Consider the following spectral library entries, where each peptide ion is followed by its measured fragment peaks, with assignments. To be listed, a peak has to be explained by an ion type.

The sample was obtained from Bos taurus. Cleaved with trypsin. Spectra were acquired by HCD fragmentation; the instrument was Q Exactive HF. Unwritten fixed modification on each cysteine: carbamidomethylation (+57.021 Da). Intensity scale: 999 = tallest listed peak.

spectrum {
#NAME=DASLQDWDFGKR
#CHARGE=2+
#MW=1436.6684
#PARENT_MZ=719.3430
No.,Product m/z,INTENSITY,ion
1,120.081,999,imm F
2,159.079,247,a2
3,159.091,268,imm W
4,175.119,655,y1
5,187.071,325,b2
6,256.094,324,b3-H2O
7,274.103,480,b3
8,507.306,364,y4
9,808.408,437,y6
10,923.438,742,y7
11,1034.480,280,y8-NH3
12,1051.491,610,y8
}
Estimated confidence: very high

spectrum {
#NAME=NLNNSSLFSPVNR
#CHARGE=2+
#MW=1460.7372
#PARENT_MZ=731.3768
No.,Product m/z,INTENSITY,ion
1,120.081,788,imm F
2,158.091,248,y1-NH3
3,175.119,999,y1
4,200.139,750,a2
5,228.136,542,b2
6,485.277,349,y4
7,572.314,537,y5
8,674.345,296,y12 2+
9,719.384,540,y6
10,832.463,348,y7
11,919.492,526,y8
12,1006.539,283,y9
13,1120.566,315,y10
14,1217.588,205,y11-NH3
15,1234.623,496,y11
}
Estimated confidence: very high

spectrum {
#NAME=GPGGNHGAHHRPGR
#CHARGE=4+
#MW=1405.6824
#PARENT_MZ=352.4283
No.,Product m/z,INTENSITY,ion
1,110.071,623,imm H
2,112.087,112,imm R-NH3
3,127.086,294,a2
4,155.082,126,b2
5,157.108,102,y1-H2O
6,175.119,448,y1
7,311.677,110,y5 2+
8,312.169,112,y3-NH3
9,329.191,194,y3
10,342.183,456,y9 3+
11,380.203,156,y6 2+
12,399.203,127,y11 3+
13,415.726,207,y7 2+
14,418.215,597,y12 3+
15,435.728,140,y8-NH3 2+
16,444.240,999,y8 2+
17,504.257,122,y9-NH3 2+
18,512.770,298,y9 2+
19,605.329,92,y5-NH3
}
Estimated confidence: very high

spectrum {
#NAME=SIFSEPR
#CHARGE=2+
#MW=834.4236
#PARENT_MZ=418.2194
No.,Product m/z,INTENSITY,ion
1,120.081,218,imm F
2,158.092,181,y1-NH3
3,173.128,999,a2
4,175.119,886,y1
5,201.122,192,b2
6,255.146,125,y2-NH3
7,272.172,345,y2
8,488.246,236,y4
9,635.312,764,y5
}
Estimated confidence: high